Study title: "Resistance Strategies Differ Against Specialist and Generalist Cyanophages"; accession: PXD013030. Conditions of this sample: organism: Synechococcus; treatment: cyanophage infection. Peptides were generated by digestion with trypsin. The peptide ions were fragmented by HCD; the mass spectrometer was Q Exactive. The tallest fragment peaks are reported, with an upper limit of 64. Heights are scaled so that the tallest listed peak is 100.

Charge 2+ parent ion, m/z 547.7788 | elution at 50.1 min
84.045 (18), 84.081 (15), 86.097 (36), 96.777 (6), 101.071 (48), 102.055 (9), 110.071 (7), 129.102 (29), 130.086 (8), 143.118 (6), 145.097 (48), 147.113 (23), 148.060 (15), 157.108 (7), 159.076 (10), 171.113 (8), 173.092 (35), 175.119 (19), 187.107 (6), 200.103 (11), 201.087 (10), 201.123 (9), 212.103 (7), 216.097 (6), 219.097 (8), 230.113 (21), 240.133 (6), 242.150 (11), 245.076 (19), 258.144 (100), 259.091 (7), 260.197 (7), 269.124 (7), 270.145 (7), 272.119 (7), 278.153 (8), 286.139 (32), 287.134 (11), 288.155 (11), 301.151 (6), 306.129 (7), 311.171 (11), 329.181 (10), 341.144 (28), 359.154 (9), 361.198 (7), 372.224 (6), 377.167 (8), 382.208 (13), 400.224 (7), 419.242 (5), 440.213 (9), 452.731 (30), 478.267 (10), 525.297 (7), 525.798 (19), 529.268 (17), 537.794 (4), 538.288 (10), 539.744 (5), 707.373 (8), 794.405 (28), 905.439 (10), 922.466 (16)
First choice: TAQSTQTVMK, 99%
Modifications: none; Chemical formula: C44H79N13O17S; Precursor error: -0.6 ppm; Share of listed intensity explained: 40%; Bonds covered: 6 of 9; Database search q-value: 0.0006; Observed mass: 1093.543 Da
Identified fragments:
a2	145.097
imm(Q)	101.071
b2	173.092
y8-H2O 2+	452.731
y1-H2O	129.102
y7	794.405
y1	147.113
imm(Q-NH3)	84.045
y8	922.466
imm(K-NH3)	84.081
QTV-H2O internal	311.171
AQS internal	287.134
QTV internal	329.181
y4	478.267
y8-NH3	905.439
y6	707.373
y1-NH3	130.086
y2	278.153
AQS-H2O internal	269.124
b3	301.151